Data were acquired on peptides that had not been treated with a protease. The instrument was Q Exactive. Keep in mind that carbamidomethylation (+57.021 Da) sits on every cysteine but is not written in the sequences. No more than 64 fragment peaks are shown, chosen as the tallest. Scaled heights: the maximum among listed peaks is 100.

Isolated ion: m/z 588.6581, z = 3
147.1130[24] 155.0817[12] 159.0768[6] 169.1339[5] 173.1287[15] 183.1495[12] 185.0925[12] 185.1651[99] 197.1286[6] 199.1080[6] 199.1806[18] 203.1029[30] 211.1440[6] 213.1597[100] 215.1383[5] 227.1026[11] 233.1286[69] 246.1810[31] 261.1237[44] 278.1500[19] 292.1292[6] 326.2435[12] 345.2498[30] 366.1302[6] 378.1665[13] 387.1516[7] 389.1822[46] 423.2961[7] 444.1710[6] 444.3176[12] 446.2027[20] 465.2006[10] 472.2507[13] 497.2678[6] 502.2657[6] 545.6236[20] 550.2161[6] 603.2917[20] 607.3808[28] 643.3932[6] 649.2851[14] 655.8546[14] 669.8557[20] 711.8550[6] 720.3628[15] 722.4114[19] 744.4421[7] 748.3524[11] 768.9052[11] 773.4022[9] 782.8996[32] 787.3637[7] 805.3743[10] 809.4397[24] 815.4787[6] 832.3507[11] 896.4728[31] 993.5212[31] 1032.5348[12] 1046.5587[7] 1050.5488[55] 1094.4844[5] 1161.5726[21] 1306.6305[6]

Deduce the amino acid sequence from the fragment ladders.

Neutral precursor mass: 1762.952 Da, from m/z 588.6581 at charge 3+.

With water plus a proton (19.018) as the starting point, the y ladder from the C-terminus reads:
y1 147.1130: +128.0952 = K
y2 246.1810: +99.0680 = V
y3 345.2498: +99.0688 = V
y4 444.3176: +99.0678 = V
y5 607.3808: +163.0632 = Y
y6 722.4114: +115.0306 = D
y7 809.4397: +87.0283 = S
y8 896.4728: +87.0331 = S
y9 993.5212: +97.0484 = P
y10 1050.5488: +57.0276 = G
Difference between MH+ and the last y ion: 713.41 = a stretch that the mass alone does not identify

In the b series, reading runs from the N-terminus and begins at a proton (1.007):
b2 213.1597: +212.1524 = tentatively L/I + V, order unknown
b3 326.2435: +113.0838 = L/I
b4 423.2961: +97.0526 = P

The complement of y 1050.5488 lies 291.12 from b 423.2961: tentatively Q + Y, order unknown

From these steps alone: {212.1524}LP{291.12}GPSSDYVVVK. Leu and Ile weigh the same, so both are written L.

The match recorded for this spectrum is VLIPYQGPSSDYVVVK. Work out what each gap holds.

212.1524 Da is VL, whose residues add up to 212.152.
291.12 Da is YQ, whose residues add up to 291.122.
Whole peptide: calculated 1762.951 Da, measured 1762.952.

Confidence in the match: almost certain
Fragment annotation: y1 147.1130; internal GP 155.0817; y3^2 173.1287; internal IP-28 183.1495; internal PS 185.0925; a2 185.1651; internal IP 211.1440; b2 213.1597; internal PY-28 233.1286; y2 246.1810; internal PY 261.1237; internal YQ 292.1292; b3 326.2435; y3 345.2498; internal SDY 366.1302; internal DYV 378.1665; internal PSSD 387.1516; internal PYQ 389.1822; b4 423.2961; y4 444.3176; internal PYQG 446.2027; internal SDYV 465.2006; y9^2 497.2678; internal IPYQ 502.2657; internal PSSDY 550.2161; y5 607.3808; internal PSSDYV 649.2851; y6 722.4114; y7 809.4397; y8 896.4728; y9 993.5212; y10-18 1032.5348; y10 1050.5488; y11-17 1161.5726